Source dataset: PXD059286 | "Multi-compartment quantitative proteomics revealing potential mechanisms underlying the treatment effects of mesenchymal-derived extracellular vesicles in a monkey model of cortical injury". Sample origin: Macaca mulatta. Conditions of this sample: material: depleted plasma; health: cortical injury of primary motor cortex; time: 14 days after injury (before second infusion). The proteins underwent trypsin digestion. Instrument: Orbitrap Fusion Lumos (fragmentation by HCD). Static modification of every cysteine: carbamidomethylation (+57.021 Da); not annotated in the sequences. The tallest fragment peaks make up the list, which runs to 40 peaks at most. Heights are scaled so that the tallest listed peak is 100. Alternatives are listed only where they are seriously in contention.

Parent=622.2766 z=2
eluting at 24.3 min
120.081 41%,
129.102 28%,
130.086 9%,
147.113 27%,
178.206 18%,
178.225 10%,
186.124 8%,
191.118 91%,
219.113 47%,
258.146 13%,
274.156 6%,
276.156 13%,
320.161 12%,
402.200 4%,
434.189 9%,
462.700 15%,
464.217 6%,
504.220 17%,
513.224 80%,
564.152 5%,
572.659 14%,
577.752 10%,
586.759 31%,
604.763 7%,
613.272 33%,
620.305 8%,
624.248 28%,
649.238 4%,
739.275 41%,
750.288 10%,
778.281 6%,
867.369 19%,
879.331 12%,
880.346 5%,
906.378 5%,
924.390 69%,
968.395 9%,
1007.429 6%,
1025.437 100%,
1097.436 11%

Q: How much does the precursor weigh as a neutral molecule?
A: 1242.539 Da, found by subtracting 1.00728 from the m/z and multiplying the difference by 2.

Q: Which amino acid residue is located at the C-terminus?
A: That is lysine (K).

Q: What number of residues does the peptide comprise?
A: The peptide has 11 residues.

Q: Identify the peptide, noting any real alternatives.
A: AFTGKDCGMEK, 99%

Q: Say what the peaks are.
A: y1 at 147.113, y2 at 276.156, y4 at 464.217, y5 at 624.248, y6 at 739.275, y7 at 867.369, y7 2+ at 434.189, y8 at 924.390, y8 2+ at 462.700, y9 at 1025.437, y9 2+ at 513.224, y10 2+ at 586.759, b2 at 219.113, b3 at 320.161, b6 at 620.305, b9 at 968.395, b10 at 1097.436, y1-H2O at 129.102, y1-NH3 at 130.086, y2-H2O at 258.146, y8-H2O at 906.378, y9-H2O at 1007.429, y9-H2O 2+ at 504.220, y10-H2O 2+ at 577.752, a2 at 191.118, precursor-H2O 2+ at 613.272, int. GK at 186.124, int. TGKD at 402.200, imm(F) at 120.081

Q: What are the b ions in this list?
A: b2, b3, b6, b9 and b10.

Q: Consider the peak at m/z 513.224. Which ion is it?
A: m/z 513.224: y9 2+, the last 9 residues (TGKDCGMEK), charge 2+.

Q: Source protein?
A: Hepatocyte growth factor activator serine protease (EGK_00031, G7MFS9), residues 338 to 348; it is shared, with other genes numbering 1.